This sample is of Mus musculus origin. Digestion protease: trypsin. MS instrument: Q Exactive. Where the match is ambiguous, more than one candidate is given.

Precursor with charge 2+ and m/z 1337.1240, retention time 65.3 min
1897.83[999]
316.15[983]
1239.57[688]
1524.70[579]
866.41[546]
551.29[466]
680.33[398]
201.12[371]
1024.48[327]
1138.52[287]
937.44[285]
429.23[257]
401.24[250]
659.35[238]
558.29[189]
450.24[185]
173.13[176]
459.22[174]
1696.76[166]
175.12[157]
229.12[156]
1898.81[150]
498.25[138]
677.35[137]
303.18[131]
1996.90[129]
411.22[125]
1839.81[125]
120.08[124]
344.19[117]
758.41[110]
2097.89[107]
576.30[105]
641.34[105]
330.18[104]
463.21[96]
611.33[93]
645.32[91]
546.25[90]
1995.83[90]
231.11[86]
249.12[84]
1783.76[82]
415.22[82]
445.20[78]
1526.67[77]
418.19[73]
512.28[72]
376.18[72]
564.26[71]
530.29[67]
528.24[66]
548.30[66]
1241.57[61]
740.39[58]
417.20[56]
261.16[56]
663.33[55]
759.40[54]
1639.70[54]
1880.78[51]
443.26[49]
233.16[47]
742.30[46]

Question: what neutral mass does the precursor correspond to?
M = (m/z − 1.00728) × 2 = 2672.233 Da.

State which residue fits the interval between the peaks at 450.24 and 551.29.
Measured gap 101.05 versus residue mass 101.05: a match to threonine (T).

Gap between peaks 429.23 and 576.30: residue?
Delta = 147.07; match: phenylalanine (F) (residue mass 147.07).

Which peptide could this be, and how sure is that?
SLDIFTVGGSGDGEVTNSAWETFQR - very high, 99%

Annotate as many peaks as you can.
1897.83,y18
316.15,b3
1239.57,y10
1524.70,y13
866.41,y6
551.29,y4
680.33,y5
201.12,b2
1024.48,y8
1138.52,y9
937.44,y7
429.23,b4
401.24,a4
558.29,b5-H2O
450.24,y3
173.13,a2
1696.76,y15
175.12,y1
229.12,internal-LD
677.35,b6
303.18,y2
1996.90,y19
411.22,b4-H2O
120.08,imm(F)
758.41,b7-H2O
576.30,b5
231.11,internal-FT-H2O
249.12,internal-FT
1783.76,y16
376.18,internal-DIF
548.30,a5
261.16,internal-IF
1880.78,y18-NH3
233.16,internal-IF-CO

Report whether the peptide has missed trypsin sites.
The peptide contains none.